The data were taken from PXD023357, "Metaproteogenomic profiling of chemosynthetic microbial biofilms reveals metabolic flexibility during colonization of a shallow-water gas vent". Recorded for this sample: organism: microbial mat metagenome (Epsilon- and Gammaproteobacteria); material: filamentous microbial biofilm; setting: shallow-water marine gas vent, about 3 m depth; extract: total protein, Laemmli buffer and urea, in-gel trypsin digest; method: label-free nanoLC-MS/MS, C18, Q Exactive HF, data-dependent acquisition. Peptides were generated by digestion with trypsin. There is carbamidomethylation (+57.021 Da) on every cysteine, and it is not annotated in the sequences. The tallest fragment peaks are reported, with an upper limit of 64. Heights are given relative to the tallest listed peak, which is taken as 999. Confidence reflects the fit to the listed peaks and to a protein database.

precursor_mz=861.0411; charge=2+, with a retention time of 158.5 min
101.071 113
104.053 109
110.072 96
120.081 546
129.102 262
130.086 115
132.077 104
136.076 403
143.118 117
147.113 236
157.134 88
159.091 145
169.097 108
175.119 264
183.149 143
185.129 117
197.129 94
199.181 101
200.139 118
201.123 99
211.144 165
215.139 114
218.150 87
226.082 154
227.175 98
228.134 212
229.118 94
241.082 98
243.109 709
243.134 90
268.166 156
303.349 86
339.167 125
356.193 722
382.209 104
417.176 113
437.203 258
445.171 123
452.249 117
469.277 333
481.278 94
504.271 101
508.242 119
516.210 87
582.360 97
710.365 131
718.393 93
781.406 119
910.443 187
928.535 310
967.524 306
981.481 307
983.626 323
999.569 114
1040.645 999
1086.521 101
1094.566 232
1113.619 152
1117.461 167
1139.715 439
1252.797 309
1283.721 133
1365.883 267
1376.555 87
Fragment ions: 175.119: y1 +R, 983.626: y9, 1040.645: y10 +G, 1139.715: y11 +V, 1252.797: y12 +L, 1365.883: y13 +L, 243.109: b2 +NQ, 356.193: b3 +I, 469.277: b4 +L, 582.360: b5 +L, 226.082: b2-NH3, 339.167: b3-NH3, 452.249: b4-NH3, 101.071: immonium Q
Assignment: NQILLVGPTTLLIGLR
Certainty: 90%
PTMs: none
Elemental formula: C79H141N21O21
Mass error: +3.8 ppm
Neutral mass: 1720.068 Da
Residues whose order the peaks leave open: N1-Q2, P8-L15